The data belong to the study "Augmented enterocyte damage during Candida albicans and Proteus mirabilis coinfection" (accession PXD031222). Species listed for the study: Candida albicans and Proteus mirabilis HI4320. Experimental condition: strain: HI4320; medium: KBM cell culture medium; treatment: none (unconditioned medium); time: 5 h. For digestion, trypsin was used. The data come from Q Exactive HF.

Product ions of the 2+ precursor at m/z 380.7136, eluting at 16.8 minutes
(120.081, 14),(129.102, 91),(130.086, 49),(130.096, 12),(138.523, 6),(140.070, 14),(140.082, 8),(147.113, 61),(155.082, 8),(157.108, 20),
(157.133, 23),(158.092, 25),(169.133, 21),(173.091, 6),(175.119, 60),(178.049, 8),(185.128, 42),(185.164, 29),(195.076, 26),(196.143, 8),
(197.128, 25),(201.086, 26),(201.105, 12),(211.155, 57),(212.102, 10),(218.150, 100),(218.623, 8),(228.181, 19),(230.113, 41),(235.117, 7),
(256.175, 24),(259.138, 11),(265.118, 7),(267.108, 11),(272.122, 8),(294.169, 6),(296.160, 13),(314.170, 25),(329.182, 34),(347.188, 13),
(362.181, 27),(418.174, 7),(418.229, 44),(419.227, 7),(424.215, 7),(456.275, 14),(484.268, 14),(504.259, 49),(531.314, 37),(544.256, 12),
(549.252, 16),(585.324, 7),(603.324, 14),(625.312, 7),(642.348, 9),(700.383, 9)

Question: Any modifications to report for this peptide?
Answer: None to report.

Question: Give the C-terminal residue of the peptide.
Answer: Lysine, symbol K.

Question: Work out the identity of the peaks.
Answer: y1 147.113, y2 218.150, y3 347.188, y4 418.229, y5 531.314, b2 230.113, y1-H2O 129.102, y1-NH3 130.086, y3-H2O 329.182, y4-NH3(2+) 201.105, y6-NH3 642.348, b2-H2O 212.102, internal AEA 272.122, internal LAE-H2O 296.160, internal LAE 314.170

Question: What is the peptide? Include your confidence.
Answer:
1. TQLAEAK: confident, 99%

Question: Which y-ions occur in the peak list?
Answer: y1, y2, y3, y4 and y5.

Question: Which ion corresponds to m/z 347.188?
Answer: Assignment for m/z 347.188: y3, i.e. the last 3 residues (EAK), charge 1+.

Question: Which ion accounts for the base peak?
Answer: It is y2 at m/z 218.150: the last 2 residues (AK), charge 1+.

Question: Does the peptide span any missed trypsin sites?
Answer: The peptide contains none.